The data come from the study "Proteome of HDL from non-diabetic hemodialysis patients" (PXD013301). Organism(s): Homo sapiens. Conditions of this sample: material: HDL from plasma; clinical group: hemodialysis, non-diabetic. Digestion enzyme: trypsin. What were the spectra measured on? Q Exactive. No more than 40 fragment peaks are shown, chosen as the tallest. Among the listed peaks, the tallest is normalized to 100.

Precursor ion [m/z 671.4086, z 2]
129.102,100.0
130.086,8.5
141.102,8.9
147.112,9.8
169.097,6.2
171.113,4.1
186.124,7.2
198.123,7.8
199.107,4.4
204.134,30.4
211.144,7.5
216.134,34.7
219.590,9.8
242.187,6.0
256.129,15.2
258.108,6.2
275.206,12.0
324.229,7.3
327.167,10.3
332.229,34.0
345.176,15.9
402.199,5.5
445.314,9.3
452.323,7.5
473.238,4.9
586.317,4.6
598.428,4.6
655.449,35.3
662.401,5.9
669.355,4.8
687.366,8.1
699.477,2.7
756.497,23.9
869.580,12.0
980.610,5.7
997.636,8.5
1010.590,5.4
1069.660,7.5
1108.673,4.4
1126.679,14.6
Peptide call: SKEQLTPLIK[+57.0215]K
Confidence in the match: 0.75
Lower-ranked matches: something else 0.25
Peak assignments: {"147.112": "y1", "332.229": "y2", "445.314": "y3", "655.449": "y5", "756.497": "y6", "869.580": "y7", "997.636": "y8", "1126.679": "y9", "216.134": "b2", "345.176": "b3", "473.238": "b4", "586.317": "b5", "687.366": "b6", "1010.590": "b9", "129.102": "y1-H2O", "130.086": "y1-NH3", "980.610": "y8-NH3", "1108.673": "y9-H2O", "198.123": "b2-H2O", "199.107": "b2-NH3", "327.167": "b3-H2O", "669.355": "b6-H2O", "662.401": "precursor-H2O(2+)", "211.144": "int PL", "258.108": "int EQ", "324.229": "int PLI"}